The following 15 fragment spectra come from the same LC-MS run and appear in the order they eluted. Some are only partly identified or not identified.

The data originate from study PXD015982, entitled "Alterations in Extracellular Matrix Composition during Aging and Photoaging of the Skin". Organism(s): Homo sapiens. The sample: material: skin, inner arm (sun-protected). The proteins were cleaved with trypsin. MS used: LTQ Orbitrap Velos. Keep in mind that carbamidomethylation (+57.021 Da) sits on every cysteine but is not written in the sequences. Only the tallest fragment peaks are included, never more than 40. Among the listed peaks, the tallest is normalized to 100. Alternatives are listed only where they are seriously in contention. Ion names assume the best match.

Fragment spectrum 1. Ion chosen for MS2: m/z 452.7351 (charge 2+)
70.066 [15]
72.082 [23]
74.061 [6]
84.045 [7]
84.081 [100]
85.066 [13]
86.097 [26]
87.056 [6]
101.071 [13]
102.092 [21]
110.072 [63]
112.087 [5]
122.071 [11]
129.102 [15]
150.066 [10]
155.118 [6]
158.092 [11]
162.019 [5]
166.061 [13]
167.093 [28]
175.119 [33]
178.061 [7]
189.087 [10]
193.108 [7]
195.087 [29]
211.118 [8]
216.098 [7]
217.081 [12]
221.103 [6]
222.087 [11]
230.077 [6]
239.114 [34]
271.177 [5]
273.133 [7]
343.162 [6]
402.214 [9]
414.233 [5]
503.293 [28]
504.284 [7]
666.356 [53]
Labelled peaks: 110.07 imm(H) | 666.36 y(5) | 239.11 b(2) | 175.12 y(1) | 503.29 y(4) | 86.10 imm(L/I) | 101.07 imm(Q) | 158.09 y(1)-17 | 402.21 y(6)^2 | 211.12 a(2) | 84.05 imm(Q-17) | 216.10 internal-SQ | 74.06 a(1) | 221.10 b(2)-18 | 112.09 imm(R-17) | 271.18 y(2)-17
Peptide call: THYSQLR (confidence 99%)
Monoisotopic mass: 903.4563 Da

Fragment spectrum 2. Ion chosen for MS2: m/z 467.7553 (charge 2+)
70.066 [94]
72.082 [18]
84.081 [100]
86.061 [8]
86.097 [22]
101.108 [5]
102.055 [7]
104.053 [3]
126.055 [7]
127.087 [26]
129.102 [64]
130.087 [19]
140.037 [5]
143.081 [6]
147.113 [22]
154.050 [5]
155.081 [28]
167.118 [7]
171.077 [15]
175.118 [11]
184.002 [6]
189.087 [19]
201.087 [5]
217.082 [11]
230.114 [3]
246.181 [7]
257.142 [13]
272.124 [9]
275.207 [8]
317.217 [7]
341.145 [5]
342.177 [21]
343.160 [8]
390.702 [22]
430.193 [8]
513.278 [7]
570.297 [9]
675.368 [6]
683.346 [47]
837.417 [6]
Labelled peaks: 84.08 imm(K-17) | 129.10 y(1)-18 | 147.11 y(1) | 130.09 y(1)-17 | 72.08 imm(V) | 102.06 imm(E) | 246.18 y(2) | 317.22 y(3) | 675.37 y(7) | 101.11 a(1) | 104.05 imm(M)
Peptide call: KMSAAEAVK (confidence 90%)
Monoisotopic mass: 933.4954 Da

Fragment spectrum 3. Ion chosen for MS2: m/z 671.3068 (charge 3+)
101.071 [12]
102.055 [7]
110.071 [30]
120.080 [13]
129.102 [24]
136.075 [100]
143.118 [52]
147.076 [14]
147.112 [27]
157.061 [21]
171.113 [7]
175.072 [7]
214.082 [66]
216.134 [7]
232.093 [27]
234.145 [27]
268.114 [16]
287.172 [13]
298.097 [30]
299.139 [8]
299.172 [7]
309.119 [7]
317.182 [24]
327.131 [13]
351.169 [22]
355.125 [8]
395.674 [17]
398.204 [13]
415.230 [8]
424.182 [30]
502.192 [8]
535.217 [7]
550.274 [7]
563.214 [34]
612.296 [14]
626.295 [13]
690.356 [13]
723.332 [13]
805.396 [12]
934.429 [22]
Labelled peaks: 136.08 imm(Y) | 563.21 b(5) | 298.10 b(2) | 110.07 imm(H) | 424.18 b(8)^2 | 147.11 y(1) | 234.15 y(2) | 129.10 y(1)-18 | 395.67 b(7)^2 | 612.30 y(6) | 723.33 y(7)-17 | 327.13 internal-YY | 101.07 imm(Q) | 299.14 internal-YY-28 | 216.13 y(2)-18 | 535.22 a(5)
Peptide call: CHAGHLNGVYYQGGTYSK (confidence 90%)
Monoisotopic mass: 2010.9006 Da

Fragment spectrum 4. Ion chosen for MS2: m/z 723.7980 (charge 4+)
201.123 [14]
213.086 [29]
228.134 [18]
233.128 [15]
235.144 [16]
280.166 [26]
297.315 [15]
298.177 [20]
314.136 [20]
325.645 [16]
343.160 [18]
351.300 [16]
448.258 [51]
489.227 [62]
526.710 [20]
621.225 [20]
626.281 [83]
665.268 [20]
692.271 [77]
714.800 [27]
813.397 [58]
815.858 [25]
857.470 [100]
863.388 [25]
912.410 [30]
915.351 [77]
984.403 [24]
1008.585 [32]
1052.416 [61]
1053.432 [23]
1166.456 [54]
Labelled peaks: 626.28 y(5) | 692.27 b(6) | 915.35 y(7) | 489.23 y(4) | 1052.42 y(8) | 1166.46 y(9) | 213.09 internal-PD | 714.80 y(11)^2 | 280.17 internal-PSL-18 | 863.39 y(14)^2 | 314.14 b(3) | 526.71 y(8)^2 | 298.18 internal-PSL | 665.27 y(10)^2 | 621.23 b(5) | 201.12 internal-SL
Peptide call: TPDFCAMSCPPSLVYNHCEHGCPR (confidence 90%)
Monoisotopic mass: 2891.1706 Da

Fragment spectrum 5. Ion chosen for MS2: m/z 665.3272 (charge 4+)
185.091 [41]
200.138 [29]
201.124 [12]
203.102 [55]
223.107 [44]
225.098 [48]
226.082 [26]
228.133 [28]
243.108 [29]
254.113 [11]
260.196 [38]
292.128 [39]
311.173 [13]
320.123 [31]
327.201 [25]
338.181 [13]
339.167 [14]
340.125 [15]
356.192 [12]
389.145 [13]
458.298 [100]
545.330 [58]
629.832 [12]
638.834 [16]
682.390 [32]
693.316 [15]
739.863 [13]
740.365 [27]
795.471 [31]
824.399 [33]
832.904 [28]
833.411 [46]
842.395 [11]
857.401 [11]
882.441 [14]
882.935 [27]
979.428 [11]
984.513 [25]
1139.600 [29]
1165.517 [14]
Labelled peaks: 458.30 y(4) | 545.33 y(5) | 203.10 b(2) | 225.10 internal-HS | 833.41 y(14)^2 13C | 185.09 b(2)-18 | 292.13 internal-YQ | 260.20 y(2) | 824.40 y(14)-17^2 | 682.39 y(6) | 795.47 y(7) | 243.11 internal-QN | 1139.60 y(10) | 832.90 y(14)^2 | 228.13 y(6)^3 | 882.94 y(15)^2 13C | 327.20 internal-NLV | 638.83 y(11)^2 | 340.13 internal-SDH | 882.44 y(15)^2 | 739.86 y(13)^2 | 338.18 internal-LHS | 389.15 internal-WSD | 356.19 internal-QNL | 629.83 y(11)-18^2
Peptide call: TTSSYQNLVWSDHSQELHSPTLK (confidence 99%)
Monoisotopic mass: 2657.2722 Da

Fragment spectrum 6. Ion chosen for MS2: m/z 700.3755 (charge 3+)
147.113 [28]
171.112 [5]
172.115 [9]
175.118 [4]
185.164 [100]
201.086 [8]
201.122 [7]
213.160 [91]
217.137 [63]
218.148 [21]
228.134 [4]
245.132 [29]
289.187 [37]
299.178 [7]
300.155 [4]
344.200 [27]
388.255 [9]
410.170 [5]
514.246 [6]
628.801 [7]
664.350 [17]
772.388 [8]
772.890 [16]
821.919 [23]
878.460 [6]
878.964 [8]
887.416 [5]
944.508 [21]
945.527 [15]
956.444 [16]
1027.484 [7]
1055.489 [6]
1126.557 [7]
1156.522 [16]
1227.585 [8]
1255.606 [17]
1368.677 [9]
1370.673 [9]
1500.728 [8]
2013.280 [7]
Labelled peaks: 185.16 a(2) | 213.16 b(2) | 217.14 internal-IM-28 | 289.19 y(3) | 245.13 internal-IM | 147.11 y(1) | 344.20 b(3) | 821.92 y(16)^2 | 218.15 y(2) | 664.35 y(13)^2 | 388.26 y(4) | 772.39 y(15)^2 | 201.09 internal-AE | 878.96 y(17)^2 13C | 201.12 y(2)-17 | 878.46 y(17)^2 | 171.11 internal-VA | 300.16 internal-VAE
Peptide call: VIMIVTDGRPQDSVAEVAAK (confidence 90%)
Monoisotopic mass: 2098.1092 Da

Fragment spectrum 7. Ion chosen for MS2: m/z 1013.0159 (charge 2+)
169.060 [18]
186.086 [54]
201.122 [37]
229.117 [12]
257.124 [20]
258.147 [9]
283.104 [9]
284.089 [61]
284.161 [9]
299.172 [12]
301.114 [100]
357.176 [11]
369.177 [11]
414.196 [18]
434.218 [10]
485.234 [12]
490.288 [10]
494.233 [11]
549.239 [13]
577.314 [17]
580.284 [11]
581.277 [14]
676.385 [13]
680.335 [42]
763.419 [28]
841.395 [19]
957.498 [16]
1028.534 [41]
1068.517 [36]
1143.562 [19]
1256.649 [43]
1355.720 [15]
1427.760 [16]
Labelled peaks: 301.11 b(3) | 284.09 b(3)-17 | 186.09 b(2) | 1256.65 y(12) | 1028.53 y(10) | 201.12 internal-DL-28 | 1068.52 b(11) | 763.42 y(7) | 257.12 internal-GQA | 1143.56 y(11) | 169.06 b(2)-17 | 414.20 b(4) | 577.31 y(5) | 957.50 y(9) | 1355.72 y(13) | 676.39 y(6) | 299.17 internal-LGQ | 229.12 internal-DL | 357.18 internal-QDL | 490.29 y(4) | 258.15 y(2)-18 | 283.10 b(3)-18
Peptide call: GQDLGQAVLDAGHSVSTLEK (confidence 99%)
Monoisotopic mass: 2024.0174 Da

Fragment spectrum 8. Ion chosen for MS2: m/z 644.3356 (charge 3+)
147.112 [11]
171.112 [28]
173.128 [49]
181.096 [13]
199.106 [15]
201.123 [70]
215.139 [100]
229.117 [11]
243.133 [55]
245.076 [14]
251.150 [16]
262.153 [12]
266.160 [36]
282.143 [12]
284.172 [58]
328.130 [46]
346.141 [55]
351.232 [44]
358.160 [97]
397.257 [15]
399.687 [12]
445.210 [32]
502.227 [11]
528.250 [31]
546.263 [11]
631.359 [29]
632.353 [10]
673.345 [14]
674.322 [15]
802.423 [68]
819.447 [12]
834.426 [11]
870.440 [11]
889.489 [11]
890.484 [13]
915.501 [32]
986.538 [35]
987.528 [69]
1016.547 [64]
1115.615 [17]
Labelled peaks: 215.14 a(2) | 358.16 b(3) | 201.12 internal-VT | 802.42 y(7) | 1016.55 y(9) | 284.17 y(2) | 243.13 b(2) | 346.14 internal-PTM[Oxidation] | 173.13 internal-VT-28 | 328.13 internal-PTM[Oxidation]-18 | 266.16 y(2)-18 | 915.50 y(8) | 445.21 internal-PTM[Oxidation]V | 631.36 y(5) | 171.11 internal-LG | 1115.62 y(10) | 251.15 internal-LH | 397.26 y(3) | 199.11 internal-PT | 673.35 y(12)-18^2 | 245.08 internal-ED | 181.10 internal-PT-18 | 229.12 internal-DL | 147.11 y(1)
Peptide call: IEDLPTM[Oxidation]VTLGNSFLHK (confidence 99%)
Monoisotopic mass: 1929.9870 Da

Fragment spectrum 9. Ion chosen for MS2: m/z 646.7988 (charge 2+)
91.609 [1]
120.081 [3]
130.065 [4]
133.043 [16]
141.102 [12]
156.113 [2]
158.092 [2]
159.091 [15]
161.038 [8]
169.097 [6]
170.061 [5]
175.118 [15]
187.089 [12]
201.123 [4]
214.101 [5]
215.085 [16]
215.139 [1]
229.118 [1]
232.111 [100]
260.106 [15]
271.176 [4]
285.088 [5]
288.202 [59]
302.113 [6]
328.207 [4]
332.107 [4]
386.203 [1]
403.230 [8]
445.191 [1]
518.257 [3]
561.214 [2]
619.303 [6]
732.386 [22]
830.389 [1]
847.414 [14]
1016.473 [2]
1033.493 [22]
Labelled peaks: 232.11 a(2) | 288.20 y(2) | 1033.49 y(8) | 732.39 y(6) | 133.04 a(1) | 260.11 b(2) | 175.12 y(1) | 159.09 imm(W) | 847.41 y(7) | 403.23 y(3) | 619.30 y(5) | 302.11 internal-WD | 332.11 internal-TDD | 201.12 internal-DL-28 | 271.18 y(2)-17 | 518.26 y(4) | 158.09 y(1)-17 | 1016.47 y(8)-17 | 561.21 b(4) | 229.12 internal-DL | 445.19 internal-DLTD | 830.39 y(7)-17 | 215.14 internal-LT | 386.20 y(3)-17
Peptide call: CVWDLTDDLR (confidence 99%)
Monoisotopic mass: 1291.5867 Da

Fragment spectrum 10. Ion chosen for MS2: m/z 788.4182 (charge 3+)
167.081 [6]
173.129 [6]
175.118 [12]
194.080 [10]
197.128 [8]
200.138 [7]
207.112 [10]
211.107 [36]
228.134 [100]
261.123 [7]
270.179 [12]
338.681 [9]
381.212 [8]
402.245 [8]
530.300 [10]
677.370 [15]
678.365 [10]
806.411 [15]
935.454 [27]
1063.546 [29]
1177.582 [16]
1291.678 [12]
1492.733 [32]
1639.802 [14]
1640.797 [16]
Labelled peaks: 228.13 b(2) | 211.11 b(2)-17 | 1492.73 y(12) | 1063.55 y(8) | 935.45 y(7) | 1177.58 y(9) | 1640.80 y(13) 13C | 806.41 y(6) | 677.37 y(5) | 1639.80 y(13) | 270.18 internal-IGV | 175.12 y(1) | 530.30 y(4) | 381.21 b(4)-17 | 402.25 y(3) | 200.14 a(2)
Peptide call: VQIGVVQFSDINKEEFQLNR (confidence 99%)
Monoisotopic mass: 2362.2281 Da

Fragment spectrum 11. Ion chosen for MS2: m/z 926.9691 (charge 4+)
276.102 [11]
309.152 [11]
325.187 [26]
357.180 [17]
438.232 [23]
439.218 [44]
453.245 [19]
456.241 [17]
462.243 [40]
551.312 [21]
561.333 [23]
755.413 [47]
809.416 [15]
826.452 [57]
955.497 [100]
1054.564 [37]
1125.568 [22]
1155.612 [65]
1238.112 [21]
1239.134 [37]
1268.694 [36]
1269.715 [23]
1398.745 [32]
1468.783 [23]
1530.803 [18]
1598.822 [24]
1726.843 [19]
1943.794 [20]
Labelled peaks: 955.50 y(9) | 1155.61 y(11) | 826.45 y(8) | 755.41 y(7) | 439.22 b(4)-17 | 1054.56 y(10) | 1268.69 y(12) | 325.19 internal-PQV | 438.23 b(4)-18 | 1468.78 y(14) | 561.33 y(5) | 1125.57 y(21)^2 | 1238.11 y(24)^2 | 551.31 b(5)-18 | 453.25 internal-PQVQ | 1726.84 y(16) | 456.24 b(4) | 357.18 b(3) | 809.42 y(8)-17 | 276.10 internal-GAM[Oxidation]
Peptide call: QVEVIVDTGAM[Oxidation]APGAPQVQAEEAELTVEAGHTATLR (confidence 90%)
Monoisotopic mass: 3703.8363 Da

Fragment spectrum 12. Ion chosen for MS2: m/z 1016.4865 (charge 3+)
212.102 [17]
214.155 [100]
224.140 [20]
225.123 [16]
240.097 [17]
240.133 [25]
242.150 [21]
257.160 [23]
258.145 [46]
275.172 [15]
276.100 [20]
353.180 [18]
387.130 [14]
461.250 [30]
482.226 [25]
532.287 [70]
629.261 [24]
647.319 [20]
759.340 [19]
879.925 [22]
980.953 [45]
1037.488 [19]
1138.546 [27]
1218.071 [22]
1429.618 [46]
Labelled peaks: 214.16 a(2) | 532.29 y(4) | 258.15 y(2)-17 | 980.95 b(17)^2 | 461.25 y(3) | 482.23 b(4)-17 | 629.26 b(5)-17 | 257.16 y(2)-18 | 879.93 y(15)^2 | 242.15 b(2) | 276.10 internal-QM[Oxidation] | 647.32 y(5) | 224.14 b(2)-18 | 1037.49 y(18)^2 | 353.18 b(3)-18 | 225.12 b(2)-17 | 275.17 y(2)
Peptide call: QIEQM[Oxidation]QSLISDAEERGEQALQDAWQK (confidence 90%)
Monoisotopic mass: 3046.4302 Da

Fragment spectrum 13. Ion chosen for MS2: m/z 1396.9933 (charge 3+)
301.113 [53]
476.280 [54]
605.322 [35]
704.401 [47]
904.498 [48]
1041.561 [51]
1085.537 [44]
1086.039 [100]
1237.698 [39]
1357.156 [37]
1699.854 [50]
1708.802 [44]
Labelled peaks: 476.28 y(4) | 301.11 b(3) | 1041.56 y(9) | 1699.85 y(15)-64 | 904.50 y(8) | 1708.80 y(30)-17^2 | 605.32 y(5)
Peptide call: NADVNELQEIASEPDSTHVYNVAEFDLM[Oxidation]HTVVESLTR (confidence 60%)

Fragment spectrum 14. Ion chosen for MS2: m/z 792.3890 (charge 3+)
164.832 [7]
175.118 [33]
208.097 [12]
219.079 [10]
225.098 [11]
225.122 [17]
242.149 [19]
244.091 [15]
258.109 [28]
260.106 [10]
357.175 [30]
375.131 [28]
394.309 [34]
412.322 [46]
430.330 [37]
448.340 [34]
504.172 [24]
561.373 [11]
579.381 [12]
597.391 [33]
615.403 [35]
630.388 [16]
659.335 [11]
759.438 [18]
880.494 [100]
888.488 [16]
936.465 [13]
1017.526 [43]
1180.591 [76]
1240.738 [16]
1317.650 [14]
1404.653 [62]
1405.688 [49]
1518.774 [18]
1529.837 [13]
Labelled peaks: 1180.59 y(9) | 1404.65 y(11) | 1017.53 y(8) | 175.12 y(1) | 357.18 b(3) | 242.15 b(2) | 759.44 y(6) | 225.12 b(2)-17 | 630.39 y(5) | 888.49 y(7) | 1317.65 y(10) | 659.34 y(10)^2
Peptide call: LQDMQEIISHYEEELTQLR (confidence 99%)
Monoisotopic mass: 2374.1475 Da

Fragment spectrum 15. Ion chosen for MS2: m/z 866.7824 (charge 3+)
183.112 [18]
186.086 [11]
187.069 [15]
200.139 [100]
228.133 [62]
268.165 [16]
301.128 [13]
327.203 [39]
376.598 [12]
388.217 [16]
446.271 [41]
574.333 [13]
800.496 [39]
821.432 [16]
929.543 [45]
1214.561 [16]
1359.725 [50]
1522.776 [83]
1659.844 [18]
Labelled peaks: 200.14 a(2) | 1522.78 y(13) | 228.13 b(2) | 1359.73 y(12) | 929.54 y(8) | 446.27 y(4) | 327.20 b(3) | 800.50 y(7) | 1659.84 y(14) | 574.33 y(5) | 301.13 internal-WN | 186.09 internal-NA
Peptide call: NLVWNAGALHYSDEVEIIQGLTR (confidence 90%)
Monoisotopic mass: 2597.3238 Da